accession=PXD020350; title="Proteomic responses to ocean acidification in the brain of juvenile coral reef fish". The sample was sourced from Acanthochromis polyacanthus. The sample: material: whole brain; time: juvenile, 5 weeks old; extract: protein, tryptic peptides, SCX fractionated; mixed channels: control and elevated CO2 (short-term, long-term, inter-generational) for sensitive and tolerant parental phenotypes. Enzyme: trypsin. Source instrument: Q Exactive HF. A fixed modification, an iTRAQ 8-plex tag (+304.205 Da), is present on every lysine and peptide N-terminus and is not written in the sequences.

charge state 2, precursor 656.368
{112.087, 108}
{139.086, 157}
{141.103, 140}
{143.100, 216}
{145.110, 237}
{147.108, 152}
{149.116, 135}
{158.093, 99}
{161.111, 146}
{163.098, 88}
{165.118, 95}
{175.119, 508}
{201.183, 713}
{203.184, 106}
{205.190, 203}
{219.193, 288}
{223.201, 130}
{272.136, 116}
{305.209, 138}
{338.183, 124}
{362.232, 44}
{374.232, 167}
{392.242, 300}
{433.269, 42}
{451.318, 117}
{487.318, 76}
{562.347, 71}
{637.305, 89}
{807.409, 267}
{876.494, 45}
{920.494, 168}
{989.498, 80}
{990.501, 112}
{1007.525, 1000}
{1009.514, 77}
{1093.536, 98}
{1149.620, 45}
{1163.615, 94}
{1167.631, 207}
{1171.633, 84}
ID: SIGLSNFNR
Confidence: 0.99
Could also be: none found
PTMs: only the fixed ones; Molecular formula: C50[13C]7H94N17[15N]O17; Calculated monoisotopic mass: 1310.7250 Da; Share of listed intensity explained: 28%; Backbone bonds with an ion: 6 of 8; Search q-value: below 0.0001; Species: Acanthochromis polyacanthus; Residues whose order the peaks leave open: S5-N6, F7-N8
Peak identities: 175.12 -> y1 | 637.31 -> y5 | 807.41 -> y7 | 920.49 -> y8 | 392.24 -> b1 | 562.35 -> b3 | 876.49 -> b6 | 158.09 -> y1-17 | 272.14 -> y2-17 | 487.32 -> b2-18 | 112.09 -> R-17 immonium | 305.21 -> tag ion